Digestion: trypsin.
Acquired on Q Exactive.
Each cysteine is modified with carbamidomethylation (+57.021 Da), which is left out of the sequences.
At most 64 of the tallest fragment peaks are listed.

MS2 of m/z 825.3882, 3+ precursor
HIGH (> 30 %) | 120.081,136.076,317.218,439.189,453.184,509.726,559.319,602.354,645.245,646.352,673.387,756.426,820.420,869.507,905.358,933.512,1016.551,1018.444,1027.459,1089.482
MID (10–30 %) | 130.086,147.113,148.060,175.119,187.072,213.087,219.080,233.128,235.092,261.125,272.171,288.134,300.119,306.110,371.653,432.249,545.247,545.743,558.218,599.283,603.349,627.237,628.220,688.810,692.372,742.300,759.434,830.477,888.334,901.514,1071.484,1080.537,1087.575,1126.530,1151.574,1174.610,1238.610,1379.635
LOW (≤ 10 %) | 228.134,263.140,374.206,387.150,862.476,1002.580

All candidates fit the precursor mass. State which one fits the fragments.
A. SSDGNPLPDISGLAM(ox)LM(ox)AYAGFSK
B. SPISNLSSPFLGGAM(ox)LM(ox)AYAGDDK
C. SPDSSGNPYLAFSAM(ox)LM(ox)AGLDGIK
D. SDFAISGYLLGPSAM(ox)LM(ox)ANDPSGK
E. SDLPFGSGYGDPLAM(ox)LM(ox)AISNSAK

Candidate C, SPDSSGNPYLAFSAM(ox)LM(ox)AGLDGIK.

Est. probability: 95%
Peak labels:
imm. F 120.081
y1-NH3 130.086
imm. Y 136.076
y1 147.113
int(PD) 213.087
int(AM(ox)) 219.080
int(PY-CO) 233.128
int(PY) 261.125
b3 300.119
int(SAM(ox)) 306.110
y3 317.218
int(PYL) 374.206
b4 387.150
y4 432.249
int(FSAM(ox)) 453.184
int(PDSSGN) 558.218
y6 602.354
y6 iso1 603.349
b7-H2O 627.237
b7-NH3 628.220
b7 645.245
y7 673.387
b8 742.300
y8-CH4SO 756.426
y8 820.420
y9-CH4SO 869.507
b9-NH3 888.334
b9 905.358
y9 933.512
y10-CH4SO 1016.551
b10 1018.444
b11-H2O 1071.484
y10 1080.537
y11-CH4SO 1087.575
b11 1089.482
y11 1151.574
y12-CH4SO 1174.610
y12 1238.610